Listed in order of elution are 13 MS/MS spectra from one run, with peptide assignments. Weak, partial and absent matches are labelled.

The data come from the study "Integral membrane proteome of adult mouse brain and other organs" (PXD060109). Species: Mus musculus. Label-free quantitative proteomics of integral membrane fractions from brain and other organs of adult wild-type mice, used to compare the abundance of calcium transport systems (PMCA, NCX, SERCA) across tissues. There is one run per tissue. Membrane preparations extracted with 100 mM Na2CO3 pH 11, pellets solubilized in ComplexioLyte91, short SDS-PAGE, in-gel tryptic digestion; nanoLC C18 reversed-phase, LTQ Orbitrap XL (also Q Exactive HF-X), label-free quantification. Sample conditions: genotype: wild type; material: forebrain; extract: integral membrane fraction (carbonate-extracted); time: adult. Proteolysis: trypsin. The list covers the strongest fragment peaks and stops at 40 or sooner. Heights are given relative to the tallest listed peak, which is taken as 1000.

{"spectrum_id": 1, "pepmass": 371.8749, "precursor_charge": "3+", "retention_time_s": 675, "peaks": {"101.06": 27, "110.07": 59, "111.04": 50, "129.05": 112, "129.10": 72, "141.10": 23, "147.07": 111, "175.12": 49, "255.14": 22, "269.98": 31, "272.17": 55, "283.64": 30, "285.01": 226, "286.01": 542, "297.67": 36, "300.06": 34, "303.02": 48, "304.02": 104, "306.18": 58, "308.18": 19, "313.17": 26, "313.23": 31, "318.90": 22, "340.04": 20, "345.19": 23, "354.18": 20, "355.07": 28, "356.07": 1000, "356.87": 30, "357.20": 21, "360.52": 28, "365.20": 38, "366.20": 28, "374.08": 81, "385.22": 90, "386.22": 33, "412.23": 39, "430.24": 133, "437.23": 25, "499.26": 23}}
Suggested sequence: LRDNK(+57.02)GTPR, about even
Ions assigned: y(4) 430.24, b(3) 385.22, y(2) 272.17, y(1) 175.12, y(4)-H2O 412.23, y(6)^2 365.20, p-NH3^3 366.20, b(4) 499.26, y(2)-NH3 255.14, y(5)^2 308.18

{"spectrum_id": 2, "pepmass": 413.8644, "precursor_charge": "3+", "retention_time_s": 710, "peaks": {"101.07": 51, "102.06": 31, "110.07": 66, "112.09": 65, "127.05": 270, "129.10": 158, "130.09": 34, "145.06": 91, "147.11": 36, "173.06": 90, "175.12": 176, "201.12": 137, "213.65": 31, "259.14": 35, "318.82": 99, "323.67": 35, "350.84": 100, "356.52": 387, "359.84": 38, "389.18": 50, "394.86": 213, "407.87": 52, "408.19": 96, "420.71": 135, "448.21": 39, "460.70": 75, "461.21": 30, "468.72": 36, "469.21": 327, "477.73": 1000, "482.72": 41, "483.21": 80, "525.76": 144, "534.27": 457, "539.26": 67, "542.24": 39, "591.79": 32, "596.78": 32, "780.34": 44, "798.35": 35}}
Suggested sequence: GDINH(+57.02)ERGER, more likely than not
Ions assigned: y(7)^2 477.73, y(8)^2 534.27, y(8)^3 356.52, y(7)-NH3^2 469.21, y(9)^3 394.86, y(1) 175.12, y(8)-NH3^2 525.76, y(6)^2 420.71, y(7)^3 318.82, p-NH3^3 408.19, a(2) 145.06, b(2) 173.06, imm H 110.07, imm R-NH3 112.09, b(8)^2 468.72, y(5)^2 323.67, y(4)^2 259.14, y(9)^2 591.79, imm E 102.06

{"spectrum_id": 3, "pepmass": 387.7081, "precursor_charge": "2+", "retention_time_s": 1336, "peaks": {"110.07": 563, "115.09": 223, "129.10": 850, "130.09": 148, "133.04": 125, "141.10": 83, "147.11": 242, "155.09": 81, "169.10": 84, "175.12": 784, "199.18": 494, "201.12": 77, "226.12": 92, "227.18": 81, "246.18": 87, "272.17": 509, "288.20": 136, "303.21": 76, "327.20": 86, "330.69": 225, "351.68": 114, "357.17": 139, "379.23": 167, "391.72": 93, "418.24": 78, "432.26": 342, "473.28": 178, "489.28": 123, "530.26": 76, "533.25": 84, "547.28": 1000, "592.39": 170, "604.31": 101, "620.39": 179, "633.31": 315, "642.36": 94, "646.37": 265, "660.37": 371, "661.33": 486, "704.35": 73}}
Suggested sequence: IGDADRK, highly likely
Modifications: none
Explained intensity: 22%
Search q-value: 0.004
Source protein: Nuclease EXOG, mitochondrial (Exog, Q8C163)
Species: Mus musculus
Ions assigned: y(1)-H2O 129.10, y(6) 661.33, y(1) 147.11, y(1)-NH3 130.09, y(4) 489.28, y(5) 604.31, y(3) 418.24, y(2) 303.21

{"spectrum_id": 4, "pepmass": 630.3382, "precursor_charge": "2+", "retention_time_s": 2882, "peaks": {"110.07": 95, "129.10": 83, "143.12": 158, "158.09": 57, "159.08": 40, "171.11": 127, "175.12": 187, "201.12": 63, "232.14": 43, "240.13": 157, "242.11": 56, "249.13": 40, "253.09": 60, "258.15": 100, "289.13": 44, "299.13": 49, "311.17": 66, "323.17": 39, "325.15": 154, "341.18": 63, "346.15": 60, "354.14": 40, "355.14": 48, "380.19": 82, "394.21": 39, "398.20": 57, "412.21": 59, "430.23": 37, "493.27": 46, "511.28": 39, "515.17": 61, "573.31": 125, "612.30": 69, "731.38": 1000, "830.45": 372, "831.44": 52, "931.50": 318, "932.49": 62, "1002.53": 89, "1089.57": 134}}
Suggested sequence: GLSATVTGGQK(+27.99)GR, highly likely
Modifications: formylation on K11
Explained intensity: 70%
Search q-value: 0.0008
Source protein: Myelin proteolipid protein (Plp1, P60202)
Species: Mus musculus
Ions assigned: y(7) 731.38, y(8) 830.45, y(9) 931.50, y(1) 175.12, a(2) 143.12, b(3)-H2O 240.13, y(11) 1089.57, b(2) 171.11, y(5) 573.31, b(3) 258.15, y(10) 1002.53, b(4)-H2O 311.17, int(LS) 201.12, y(1)-NH3 158.09, y(2) 232.14, int(SA) 159.08, b(6)-H2O 511.28, b(5) 430.23

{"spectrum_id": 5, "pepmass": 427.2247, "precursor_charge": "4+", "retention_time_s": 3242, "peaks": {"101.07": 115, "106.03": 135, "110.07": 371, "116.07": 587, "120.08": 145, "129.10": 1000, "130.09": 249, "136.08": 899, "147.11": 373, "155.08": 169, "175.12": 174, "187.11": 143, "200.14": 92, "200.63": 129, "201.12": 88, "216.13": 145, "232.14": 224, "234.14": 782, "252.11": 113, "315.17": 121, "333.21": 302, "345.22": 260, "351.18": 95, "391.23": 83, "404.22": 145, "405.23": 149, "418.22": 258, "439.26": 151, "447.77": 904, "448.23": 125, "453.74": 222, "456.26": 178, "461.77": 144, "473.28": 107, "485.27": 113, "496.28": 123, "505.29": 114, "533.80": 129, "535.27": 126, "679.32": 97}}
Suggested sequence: NHVHPLHAYYQLGR picked at isotope +1, almost certain
Modifications: none
Explained intensity: 32%
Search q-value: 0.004
Source protein: Adhesion G protein-coupled receptor L3 (Adgrl3, Q80TS3)
Species: Mus musculus
Ions assigned: imm Y 136.08, imm H 110.07, y(3) 345.22, b(7)^2 418.22, y(2) 232.14, b(8)^2 453.74, y(4)-NH3 456.26, y(1) 175.12, b(9)^2 535.27, imm Q 101.07, b(2) 252.11, y(4) 473.28, b(3) 351.18

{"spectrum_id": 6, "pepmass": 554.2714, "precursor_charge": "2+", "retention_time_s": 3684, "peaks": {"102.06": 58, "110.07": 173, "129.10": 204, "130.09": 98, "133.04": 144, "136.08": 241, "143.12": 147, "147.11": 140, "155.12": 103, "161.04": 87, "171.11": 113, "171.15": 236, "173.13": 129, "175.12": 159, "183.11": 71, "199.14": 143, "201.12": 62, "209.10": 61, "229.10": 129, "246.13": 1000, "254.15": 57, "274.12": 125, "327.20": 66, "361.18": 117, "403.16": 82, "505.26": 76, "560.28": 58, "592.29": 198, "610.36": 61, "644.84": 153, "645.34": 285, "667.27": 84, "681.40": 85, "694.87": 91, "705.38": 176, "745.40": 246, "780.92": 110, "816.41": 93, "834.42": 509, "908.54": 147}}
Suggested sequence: C(+57.02)IELSSGS(+27.99)VK, about even or C(+57.02)IELSS(+27.99)GSVK, about even
Source protein: Sodium/potassium-transporting ATPase subunit alpha-3 (Atp1a3, Q6PIC6)
Species: Mus musculus
Ions assigned (first sequence): a(2) 246.13, y(8) 834.42, y(1)-H2O 129.10, y(6) 592.29, y(7) 705.38, a(1) 133.04, y(1) 147.11, int(LS-CO) 173.13, b(2) 274.12, y(1)-NH3 130.09, y(8)-H2O 816.41, b(3) 403.16, y(5) 505.26, int(LS-H2O) 183.11, int(LS) 201.12, imm E 102.06

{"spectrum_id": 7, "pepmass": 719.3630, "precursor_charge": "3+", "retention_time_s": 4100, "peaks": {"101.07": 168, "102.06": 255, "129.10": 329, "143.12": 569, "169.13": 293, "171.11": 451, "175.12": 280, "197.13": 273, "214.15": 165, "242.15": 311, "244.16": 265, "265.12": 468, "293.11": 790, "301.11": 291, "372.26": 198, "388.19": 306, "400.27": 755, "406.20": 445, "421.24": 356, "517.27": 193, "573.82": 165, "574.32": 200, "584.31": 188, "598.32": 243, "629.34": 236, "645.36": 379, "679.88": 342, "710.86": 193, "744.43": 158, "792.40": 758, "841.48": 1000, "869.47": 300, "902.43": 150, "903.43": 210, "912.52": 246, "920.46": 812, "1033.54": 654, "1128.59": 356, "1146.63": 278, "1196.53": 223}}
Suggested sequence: VADGQIS(+27.99)TEVSEAPVASDKPK, about even or VADGQIST(+27.99)EVSEAPVASDKPK, less likely
Ions assigned (first sequence): y(8) 841.48, a(2) 143.12, b(2) 171.11, y(6) 645.36, y(11) 1128.59, y(8)^2 421.24, y(1)-H2O 129.10, int(DGQ) 301.11, y(2) 244.16, imm E 102.06, y(9) 912.52, int(PVASDK) 598.32, y(5) 574.32, y(3) 372.26, b(6) 584.31, imm Q 101.07, y(7) 744.43

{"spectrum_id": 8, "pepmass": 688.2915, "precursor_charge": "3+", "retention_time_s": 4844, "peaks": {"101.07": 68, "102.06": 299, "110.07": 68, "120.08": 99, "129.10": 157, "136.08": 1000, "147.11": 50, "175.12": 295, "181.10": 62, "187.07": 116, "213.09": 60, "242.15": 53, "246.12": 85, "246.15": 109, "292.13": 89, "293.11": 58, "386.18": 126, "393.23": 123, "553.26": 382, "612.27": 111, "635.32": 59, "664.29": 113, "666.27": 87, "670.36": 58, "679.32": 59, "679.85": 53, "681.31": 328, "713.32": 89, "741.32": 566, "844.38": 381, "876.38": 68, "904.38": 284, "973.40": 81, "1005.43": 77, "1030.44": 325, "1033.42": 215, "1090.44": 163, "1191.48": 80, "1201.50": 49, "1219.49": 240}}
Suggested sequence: (+27.99)-SGGRPEEYEGEYQC(+57.02)FAR, more likely than not or S(+27.99)GGRPEEYEGEYQC(+57.02)FAR, less likely
Source protein: Neurofascin (Nfasc, Q810U3)
Species: Mus musculus
Ions assigned (first sequence): imm Y 136.08, b(7) 741.32, y(4) 553.26, y(6) 844.38, y(5) 681.31, y(8) 1030.44, imm E 102.06, y(1) 175.12, b(8) 904.38, b(11) 1219.49, b(9) 1033.42, b(10) 1090.44, b(4) 386.18, y(3) 393.23, int(EG) 187.07, y(5)-NH3 664.29, b(6) 612.27, y(2) 246.15, imm F 120.08, a(7) 713.32, int(YQ) 292.13, a(11) 1191.48, a(9) 1005.43, imm Q 101.07, int(EY) 293.11

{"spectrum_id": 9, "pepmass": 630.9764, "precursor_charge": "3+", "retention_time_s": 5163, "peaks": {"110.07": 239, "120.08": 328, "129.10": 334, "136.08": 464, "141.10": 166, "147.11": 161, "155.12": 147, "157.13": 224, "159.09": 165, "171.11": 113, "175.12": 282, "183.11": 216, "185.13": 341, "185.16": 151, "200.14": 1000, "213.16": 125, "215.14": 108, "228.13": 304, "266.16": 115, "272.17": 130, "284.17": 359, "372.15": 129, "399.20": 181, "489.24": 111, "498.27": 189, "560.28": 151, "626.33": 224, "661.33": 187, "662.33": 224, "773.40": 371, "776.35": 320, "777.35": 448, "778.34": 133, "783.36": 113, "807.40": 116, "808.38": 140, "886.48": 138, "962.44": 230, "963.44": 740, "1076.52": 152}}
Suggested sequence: NLVNADRC(+47.98)ALFQVDHK, more likely than not
Ions assigned: a(2) 200.14, y(6) 773.40, y(2) 284.17, y(1)-H2O 129.10, imm F 120.08, b(2) 228.13, imm H 110.07, y(5) 626.33, y(4) 498.27, y(3) 399.20, y(1) 147.11, y(7) 886.48, y(2)-H2O 266.16

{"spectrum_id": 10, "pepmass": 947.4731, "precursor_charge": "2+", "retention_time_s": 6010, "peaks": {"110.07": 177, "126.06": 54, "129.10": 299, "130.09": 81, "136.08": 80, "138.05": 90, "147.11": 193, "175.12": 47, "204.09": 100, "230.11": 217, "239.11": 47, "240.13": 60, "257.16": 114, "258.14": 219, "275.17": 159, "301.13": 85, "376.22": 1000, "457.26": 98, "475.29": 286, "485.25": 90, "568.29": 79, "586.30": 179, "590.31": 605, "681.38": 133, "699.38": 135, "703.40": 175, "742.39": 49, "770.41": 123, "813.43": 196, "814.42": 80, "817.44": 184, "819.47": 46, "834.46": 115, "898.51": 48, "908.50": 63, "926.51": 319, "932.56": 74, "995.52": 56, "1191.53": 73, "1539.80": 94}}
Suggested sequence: AIYHTLNLC(+47.98)NIDVTQK, highly likely
Modifications: trioxidation on C9
Explained intensity: 83%
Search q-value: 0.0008
Source protein: V-type proton ATPase 116 kDa subunit a 1 (Atp6v0a1, Q9Z1G4)
Species: Mus musculus
Ions assigned: y(3) 376.22, y(5) 590.31, b(8) 926.51, y(1)-H2O 129.10, y(4) 475.29, y(2)-NH3 258.14, int(TQ) 230.11, b(7) 813.43, y(1) 147.11, y(7) 817.44, b(5) 586.30, imm H 110.07, y(6) 703.40, y(2) 275.17, b(6) 699.38, b(6)-H2O 681.38, y(2)-H2O 257.16, b(4) 485.25, int(YH) 301.13, y(1)-NH3 130.09, imm Y 136.08, b(5)-H2O 568.29, b(10) 1191.53, b(8)-H2O 908.50, a(8) 898.51, int(HT) 239.11

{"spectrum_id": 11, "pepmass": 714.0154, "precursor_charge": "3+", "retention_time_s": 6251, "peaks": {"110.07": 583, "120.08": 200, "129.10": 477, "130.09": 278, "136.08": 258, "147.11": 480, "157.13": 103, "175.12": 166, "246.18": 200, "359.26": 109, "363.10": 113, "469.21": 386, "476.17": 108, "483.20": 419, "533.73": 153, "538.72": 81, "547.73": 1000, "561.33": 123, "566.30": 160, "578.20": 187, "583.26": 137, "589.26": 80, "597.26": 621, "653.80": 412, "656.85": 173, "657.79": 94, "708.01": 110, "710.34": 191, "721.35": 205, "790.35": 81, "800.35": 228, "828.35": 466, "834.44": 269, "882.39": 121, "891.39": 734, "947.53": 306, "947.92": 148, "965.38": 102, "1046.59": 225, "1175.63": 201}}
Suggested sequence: C(+39.99)YRDHLHEVLLC(+57.02)SDLVK, more likely than not
Ions assigned: b(8)^2 547.73, b(14)^2 891.39, b(9)^2 597.26, imm H 110.07, y(1) 147.11, y(1)-H2O 129.10, b(6) 828.35, b(7)^2 483.20, b(10)^2 653.80, y(8) 947.53, y(1)-NH3 130.09, y(7) 834.44, imm Y 136.08, a(6) 800.35, y(9) 1046.59, y(6) 721.35, y(10) 1175.63, y(2) 246.18, b(11)^2 710.34, b(4) 578.20, y(11)^2 656.85, b(15)^2 947.92, b(14)-H2O^2 882.39, int(C(+57.02)SD) 363.10, p-H2O^3 708.01, y(3) 359.26, b(8)-H2O^2 538.72, b(12)^2 790.35

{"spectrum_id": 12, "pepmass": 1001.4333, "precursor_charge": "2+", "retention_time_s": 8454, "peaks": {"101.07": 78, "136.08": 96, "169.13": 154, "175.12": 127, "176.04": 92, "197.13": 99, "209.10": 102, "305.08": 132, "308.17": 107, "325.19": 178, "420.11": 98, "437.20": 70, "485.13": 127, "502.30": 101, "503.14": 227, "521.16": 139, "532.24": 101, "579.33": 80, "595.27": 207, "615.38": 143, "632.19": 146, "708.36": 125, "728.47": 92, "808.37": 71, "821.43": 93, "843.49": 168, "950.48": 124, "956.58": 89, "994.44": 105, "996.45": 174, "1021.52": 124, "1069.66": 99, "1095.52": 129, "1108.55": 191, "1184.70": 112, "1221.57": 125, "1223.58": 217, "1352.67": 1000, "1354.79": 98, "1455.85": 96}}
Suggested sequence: (+27.99)-M(+15.99)EDTEPFSAELLSAMMR, highly likely
Modifications: formylation on the N-terminus and oxidation on M1
Explained intensity: 51%
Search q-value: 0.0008
Source protein: Guanine nucleotide-binding protein G(o) subunit alpha (Gnao1, P18872)
Species: Mus musculus
Ions assigned: y(12) 1352.67, b(4)-H2O 503.14, y(5) 595.27, y(10) 1108.55, b(5)-H2O 632.19, b(4) 521.16, b(2) 305.08, y(1) 175.12, y(6) 708.36, y(9) 1021.52, y(8) 950.48, int(PFSAE) 532.24, b(3) 420.11, y(7) 821.43, b(1) 176.04, y(3) 437.20

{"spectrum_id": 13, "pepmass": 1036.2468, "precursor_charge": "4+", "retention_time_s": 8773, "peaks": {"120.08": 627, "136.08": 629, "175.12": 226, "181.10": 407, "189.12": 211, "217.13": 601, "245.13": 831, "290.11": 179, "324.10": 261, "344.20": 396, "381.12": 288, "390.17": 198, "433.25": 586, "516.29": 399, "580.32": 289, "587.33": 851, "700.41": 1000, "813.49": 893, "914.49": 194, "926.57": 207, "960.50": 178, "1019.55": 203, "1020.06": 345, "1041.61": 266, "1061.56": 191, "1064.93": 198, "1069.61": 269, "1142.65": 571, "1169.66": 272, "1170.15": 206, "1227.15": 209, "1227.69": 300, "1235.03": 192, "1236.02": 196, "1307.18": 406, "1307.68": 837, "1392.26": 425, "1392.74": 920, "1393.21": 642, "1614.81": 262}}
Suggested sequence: SPNKEIYC(+47.98)HMTC(+57.02)ATDTNNIQVVFDAVTDIIIANNLR, less likely
Ions assigned: y(6) 700.41, y(7) 813.49, y(5) 587.33, y(24)-NH3^2 iso1 1307.68, imm Y 136.08, imm F 120.08, y(10) 1142.65, y(24)-NH3^2 1307.18, y(4) 516.29, y(9) 1041.61, y(1) 175.12, y(8) 926.57, b(21)^2 1235.03